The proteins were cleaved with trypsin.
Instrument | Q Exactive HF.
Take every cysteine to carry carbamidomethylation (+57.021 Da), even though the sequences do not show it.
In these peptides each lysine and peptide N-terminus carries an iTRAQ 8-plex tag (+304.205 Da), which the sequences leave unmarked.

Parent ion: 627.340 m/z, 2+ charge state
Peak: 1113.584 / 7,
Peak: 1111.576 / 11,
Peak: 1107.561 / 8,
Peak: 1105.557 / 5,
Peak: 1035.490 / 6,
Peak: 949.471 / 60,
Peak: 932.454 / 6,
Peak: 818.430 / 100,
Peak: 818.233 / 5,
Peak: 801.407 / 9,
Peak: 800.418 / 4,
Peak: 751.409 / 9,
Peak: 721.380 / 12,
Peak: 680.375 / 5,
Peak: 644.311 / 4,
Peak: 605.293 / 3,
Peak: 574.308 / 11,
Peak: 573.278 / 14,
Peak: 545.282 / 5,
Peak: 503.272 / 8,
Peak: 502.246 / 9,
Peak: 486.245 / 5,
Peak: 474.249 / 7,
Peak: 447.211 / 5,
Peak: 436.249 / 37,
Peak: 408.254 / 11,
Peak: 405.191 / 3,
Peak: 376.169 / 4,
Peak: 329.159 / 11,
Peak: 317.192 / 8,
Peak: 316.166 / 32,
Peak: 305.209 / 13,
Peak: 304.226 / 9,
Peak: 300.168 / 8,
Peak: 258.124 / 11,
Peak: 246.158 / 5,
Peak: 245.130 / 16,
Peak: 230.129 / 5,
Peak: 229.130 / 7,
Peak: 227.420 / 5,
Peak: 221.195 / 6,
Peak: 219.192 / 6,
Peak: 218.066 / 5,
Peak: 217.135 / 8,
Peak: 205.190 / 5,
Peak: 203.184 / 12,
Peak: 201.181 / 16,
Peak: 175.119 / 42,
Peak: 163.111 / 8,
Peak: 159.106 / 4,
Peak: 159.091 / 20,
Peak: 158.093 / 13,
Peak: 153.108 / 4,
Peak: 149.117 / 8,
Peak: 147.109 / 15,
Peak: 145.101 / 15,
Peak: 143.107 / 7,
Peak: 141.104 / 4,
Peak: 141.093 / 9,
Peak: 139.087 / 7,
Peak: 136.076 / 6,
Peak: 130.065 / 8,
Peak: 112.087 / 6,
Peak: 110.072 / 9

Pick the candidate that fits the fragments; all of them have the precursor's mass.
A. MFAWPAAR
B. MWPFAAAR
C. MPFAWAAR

MPFAWAAR, choice C. Ion matches (b and y): 5 for A, 5 for B and 10 for C.

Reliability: confident, 99%
Matched peaks: 175.12 -> y1+, 246.16 -> y2+, 317.19 -> y3+, 503.27 -> y4+, 574.31 -> y5+, 721.38 -> y6+, 818.43 -> y7+, 436.25 -> b1+, 680.38 -> b3+, 751.41 -> b4+, 158.09 -> y1-NH3+, 229.13 -> y2-NH3+, 300.17 -> y3-NH3+, 486.25 -> y4-NH3+, 801.41 -> y7-NH3+, 408.25 -> a1+, 217.14 -> PF-CO internal, 230.13 -> AW-CO internal, 245.13 -> PF internal, 258.12 -> AW internal, 316.17 -> PFA internal, 329.16 -> AWA internal, 405.19 -> FAW internal, 502.25 -> PFAW internal, 573.28 -> PFAWA internal, 112.09 -> imm R-NH3, 159.09 -> imm W